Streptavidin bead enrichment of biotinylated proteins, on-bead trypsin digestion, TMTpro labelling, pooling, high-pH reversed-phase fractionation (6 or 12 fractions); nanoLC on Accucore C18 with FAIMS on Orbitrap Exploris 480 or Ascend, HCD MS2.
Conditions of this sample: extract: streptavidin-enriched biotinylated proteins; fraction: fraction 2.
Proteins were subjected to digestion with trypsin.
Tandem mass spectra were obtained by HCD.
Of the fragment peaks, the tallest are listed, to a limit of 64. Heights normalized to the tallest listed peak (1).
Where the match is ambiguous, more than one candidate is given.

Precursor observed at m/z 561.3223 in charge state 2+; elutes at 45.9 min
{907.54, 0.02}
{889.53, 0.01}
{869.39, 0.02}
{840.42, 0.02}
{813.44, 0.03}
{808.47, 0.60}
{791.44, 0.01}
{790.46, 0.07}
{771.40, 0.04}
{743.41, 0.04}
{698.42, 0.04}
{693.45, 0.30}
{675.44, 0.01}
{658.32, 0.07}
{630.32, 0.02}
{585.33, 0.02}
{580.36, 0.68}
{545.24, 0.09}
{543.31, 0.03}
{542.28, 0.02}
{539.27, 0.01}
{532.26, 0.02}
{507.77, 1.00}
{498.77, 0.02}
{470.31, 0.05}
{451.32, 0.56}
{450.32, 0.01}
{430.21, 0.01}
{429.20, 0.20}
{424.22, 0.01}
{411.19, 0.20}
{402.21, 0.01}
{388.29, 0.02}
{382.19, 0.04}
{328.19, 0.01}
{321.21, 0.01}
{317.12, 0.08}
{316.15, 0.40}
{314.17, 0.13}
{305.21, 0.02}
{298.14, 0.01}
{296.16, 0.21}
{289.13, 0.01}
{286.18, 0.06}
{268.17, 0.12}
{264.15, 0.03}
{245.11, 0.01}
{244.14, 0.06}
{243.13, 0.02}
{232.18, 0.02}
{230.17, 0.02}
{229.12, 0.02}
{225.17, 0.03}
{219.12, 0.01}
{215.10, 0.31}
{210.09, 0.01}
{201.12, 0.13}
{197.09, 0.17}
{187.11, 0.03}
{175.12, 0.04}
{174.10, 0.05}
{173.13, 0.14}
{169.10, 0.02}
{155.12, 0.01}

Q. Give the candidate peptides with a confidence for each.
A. [Acetyl]-ATVDLEK[TMTpro]
Match probability: 0.99
Also possible: none close

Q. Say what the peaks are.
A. int TV-CO at 173.13 | a2+ at 187.11 | b2-H2O+ at 197.09 | int TV at 201.12 | b2+ at 215.10 | int DL at 229.12 | int LE at 243.13 | a3+ at 286.18 | b3-H2O+ at 296.16 | int TVD-H2O at 298.14 | whole tag at 305.21 | b3+ at 314.17 | int TVD at 316.15 | int VDL at 328.19 | b4-H2O+ at 411.19 | b4+ at 429.20 | y1+ at 451.32 | b5+ at 542.28 | y2+ at 580.36 | y3-H2O+ at 675.44 | y3+ at 693.45 | y4-H2O+ at 790.46 | y4-NH3+ at 791.44 | y4+ at 808.47 | y5-H2O+ at 889.53 | y5+ at 907.54

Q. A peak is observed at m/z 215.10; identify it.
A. m/z 215.10, ion b2+, the first 2 residues (AT), charge 1+.

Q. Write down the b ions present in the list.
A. b2, b3, b4 and b5.

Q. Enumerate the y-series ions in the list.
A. y1, y2, y3, y4 and y5.

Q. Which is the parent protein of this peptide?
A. ATP-dependent 6-phosphofructokinase, liver type (Pfkl, P12382), residues 2 to 8.